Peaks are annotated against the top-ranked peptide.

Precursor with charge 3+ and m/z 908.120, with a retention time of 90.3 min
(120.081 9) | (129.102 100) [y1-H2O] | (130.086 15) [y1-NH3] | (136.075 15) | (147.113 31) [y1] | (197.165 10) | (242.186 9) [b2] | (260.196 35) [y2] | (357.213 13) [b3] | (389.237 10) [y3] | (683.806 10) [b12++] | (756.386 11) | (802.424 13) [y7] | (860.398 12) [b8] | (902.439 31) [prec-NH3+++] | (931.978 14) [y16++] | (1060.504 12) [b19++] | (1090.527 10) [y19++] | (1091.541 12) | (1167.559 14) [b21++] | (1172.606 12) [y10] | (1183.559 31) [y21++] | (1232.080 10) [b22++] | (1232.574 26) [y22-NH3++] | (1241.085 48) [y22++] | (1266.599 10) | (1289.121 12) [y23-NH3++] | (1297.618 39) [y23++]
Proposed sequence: KLDGETTDLQDQIAELQAQVDELK plus a sodium ion in place of a proton (+21.982 Da), site not determined
Confidence: 90%
Protein match: Myosin-10 (Myh10, Q61879) | Protein positions: 1059-1082 | Protein's organism: Mus musculus | Observed mass: 2721.338 Da

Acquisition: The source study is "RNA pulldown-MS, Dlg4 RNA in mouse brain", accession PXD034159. The analysed material came from Mus musculus. Sample details: material: brain lysate; extract: RNA pulldown eluate (biotin elution). Digestion of the proteins employed trypsin. The data come from Q Exactive HF.